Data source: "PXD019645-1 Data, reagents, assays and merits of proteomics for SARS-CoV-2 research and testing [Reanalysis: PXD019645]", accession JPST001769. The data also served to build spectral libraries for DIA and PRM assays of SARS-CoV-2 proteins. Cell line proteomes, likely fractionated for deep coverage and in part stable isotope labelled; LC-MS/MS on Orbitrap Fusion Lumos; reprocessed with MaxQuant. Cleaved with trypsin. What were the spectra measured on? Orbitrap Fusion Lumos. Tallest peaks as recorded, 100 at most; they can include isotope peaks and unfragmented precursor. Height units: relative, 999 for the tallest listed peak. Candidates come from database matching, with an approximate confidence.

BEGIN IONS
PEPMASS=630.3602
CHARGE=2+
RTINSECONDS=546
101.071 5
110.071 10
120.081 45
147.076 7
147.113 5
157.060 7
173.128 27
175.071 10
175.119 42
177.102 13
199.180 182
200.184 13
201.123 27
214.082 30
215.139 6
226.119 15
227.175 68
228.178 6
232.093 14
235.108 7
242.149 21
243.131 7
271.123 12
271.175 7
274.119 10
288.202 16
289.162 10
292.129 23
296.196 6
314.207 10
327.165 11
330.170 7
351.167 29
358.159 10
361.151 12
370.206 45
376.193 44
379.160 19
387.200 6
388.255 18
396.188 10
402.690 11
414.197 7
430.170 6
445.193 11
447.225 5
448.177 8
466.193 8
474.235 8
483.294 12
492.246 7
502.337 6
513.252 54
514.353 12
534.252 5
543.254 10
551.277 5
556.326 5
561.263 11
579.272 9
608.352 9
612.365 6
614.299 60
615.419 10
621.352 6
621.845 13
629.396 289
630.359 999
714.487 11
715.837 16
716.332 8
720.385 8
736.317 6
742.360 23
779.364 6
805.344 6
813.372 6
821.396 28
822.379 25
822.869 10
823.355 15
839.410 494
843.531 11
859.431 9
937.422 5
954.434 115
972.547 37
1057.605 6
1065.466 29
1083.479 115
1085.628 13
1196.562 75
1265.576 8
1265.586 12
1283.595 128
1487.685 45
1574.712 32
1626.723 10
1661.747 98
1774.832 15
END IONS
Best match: MREEVITLIR (0.90)
PTMs: none; Elemental formula: C54H98N16O16S; Monoisotopic mass: 1258.7067 Da; Bond coverage: 7 of 9; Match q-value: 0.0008; Neutral mass: 1258.706 Da
Fragment ions: 175.12 y1+ | 271.12 b2-NH3+ | 271.18 y2-NH3+ | 288.20 y2+ | 502.34 y4+ | 556.33 y9-NH3++ | 615.42 y5+ | 621.35 precursor-H2O++ | 621.85 precursor-NH3++ | 630.36 precursor++ | 714.49 y6+ | 843.53 y7+ | 859.43 b7+